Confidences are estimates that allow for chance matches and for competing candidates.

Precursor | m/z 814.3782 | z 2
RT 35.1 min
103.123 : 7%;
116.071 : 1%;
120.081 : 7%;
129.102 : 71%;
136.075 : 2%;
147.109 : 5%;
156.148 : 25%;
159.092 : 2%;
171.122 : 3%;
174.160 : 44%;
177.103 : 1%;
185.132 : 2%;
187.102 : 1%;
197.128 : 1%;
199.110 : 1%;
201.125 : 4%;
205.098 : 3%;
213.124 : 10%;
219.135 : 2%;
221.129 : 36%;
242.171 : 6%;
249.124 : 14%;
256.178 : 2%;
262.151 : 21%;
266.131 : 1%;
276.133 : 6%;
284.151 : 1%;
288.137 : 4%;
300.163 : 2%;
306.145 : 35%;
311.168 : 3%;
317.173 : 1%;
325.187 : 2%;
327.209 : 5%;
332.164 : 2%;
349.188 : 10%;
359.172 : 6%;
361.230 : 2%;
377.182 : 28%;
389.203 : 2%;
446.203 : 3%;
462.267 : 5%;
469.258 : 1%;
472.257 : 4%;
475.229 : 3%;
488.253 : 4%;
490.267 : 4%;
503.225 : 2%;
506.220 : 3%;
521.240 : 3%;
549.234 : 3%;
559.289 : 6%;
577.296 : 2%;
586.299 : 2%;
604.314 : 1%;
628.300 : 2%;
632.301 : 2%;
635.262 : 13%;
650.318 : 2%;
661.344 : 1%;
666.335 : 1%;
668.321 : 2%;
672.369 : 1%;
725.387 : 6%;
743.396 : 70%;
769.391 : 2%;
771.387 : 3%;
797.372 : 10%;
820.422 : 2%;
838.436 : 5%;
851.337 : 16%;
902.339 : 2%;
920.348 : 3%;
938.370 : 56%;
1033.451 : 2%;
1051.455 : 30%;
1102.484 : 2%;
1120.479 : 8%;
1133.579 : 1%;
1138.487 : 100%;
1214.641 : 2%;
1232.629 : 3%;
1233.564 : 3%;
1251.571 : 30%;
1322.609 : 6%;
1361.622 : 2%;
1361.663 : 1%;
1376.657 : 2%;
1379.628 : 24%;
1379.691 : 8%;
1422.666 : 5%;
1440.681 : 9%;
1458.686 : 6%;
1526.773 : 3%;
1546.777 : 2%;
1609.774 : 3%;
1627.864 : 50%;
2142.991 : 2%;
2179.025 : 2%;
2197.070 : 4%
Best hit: TFGAISLSTDEEDSR
How sure: 99%
Mods: none | Error: +2.8 ppm | Intensity explained: 52% | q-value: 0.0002 | Neutral mass: 1626.742 Da | Stretches of unproven order: T1-F2, T9-D10, S14-R15
Identified fragments:
Imm-F 120.08
int FG-CO 177.10
int IS 201.13
int FG 205.10
a2 221.13
b2 249.12
y2 262.15
int FGA 276.13
b3-H2O 288.14
b3 306.15
a4 349.19
b4-H2O 359.17
b4 377.18
int SLST 389.20
b5-H2O 472.26
b5 490.27
y4 506.22
b6-H2O 559.29
b6 577.30
y5 635.26
b7-H2O 672.37
y7 851.34
y8 938.37
y9-H2O 1033.45
y9 1051.46
y10-H2O 1120.48
y10 1138.49
b12-H2O 1233.56
b12 1251.57
y12 1322.61
y13-H2O 1361.62
y13 1379.63

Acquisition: Proteins were proteolysed with trypsin.